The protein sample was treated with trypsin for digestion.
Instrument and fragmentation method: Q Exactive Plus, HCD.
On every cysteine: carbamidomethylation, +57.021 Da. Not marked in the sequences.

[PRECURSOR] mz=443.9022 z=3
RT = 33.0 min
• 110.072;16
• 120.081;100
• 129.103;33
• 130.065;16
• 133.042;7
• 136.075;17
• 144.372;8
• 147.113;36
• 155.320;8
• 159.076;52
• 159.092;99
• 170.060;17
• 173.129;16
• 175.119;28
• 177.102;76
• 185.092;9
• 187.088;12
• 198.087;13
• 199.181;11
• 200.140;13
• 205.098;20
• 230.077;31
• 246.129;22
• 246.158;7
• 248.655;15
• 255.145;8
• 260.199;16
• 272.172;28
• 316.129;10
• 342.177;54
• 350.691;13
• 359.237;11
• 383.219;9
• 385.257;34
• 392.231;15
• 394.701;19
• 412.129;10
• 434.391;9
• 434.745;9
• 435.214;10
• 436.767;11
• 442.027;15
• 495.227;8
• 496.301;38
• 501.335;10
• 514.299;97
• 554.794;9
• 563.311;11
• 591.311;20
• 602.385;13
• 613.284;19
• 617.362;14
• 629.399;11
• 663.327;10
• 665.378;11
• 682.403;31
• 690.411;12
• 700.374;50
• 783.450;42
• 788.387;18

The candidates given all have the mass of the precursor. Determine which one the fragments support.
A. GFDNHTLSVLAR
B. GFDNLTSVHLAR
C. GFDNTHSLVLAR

GFDNLTSVHLAR, labeled B. Matched fragment ions of the b and y series: 5 for A, 10 for B and 5 for C.

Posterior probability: 0.99
Interpreted peaks: immonium H 110.072; immonium F 120.081; y1 175.119; a2 177.102; b2-H2O 187.088; b2 205.098; y2 246.158; y4(2+) 248.655; y3 359.237; y7-H2O(2+) 383.219; y7(2+) 392.231; y4 496.301; y10-NH3(2+) 554.794; y10(2+) 563.311; y6-NH3 665.378; y6 682.403; y7 783.450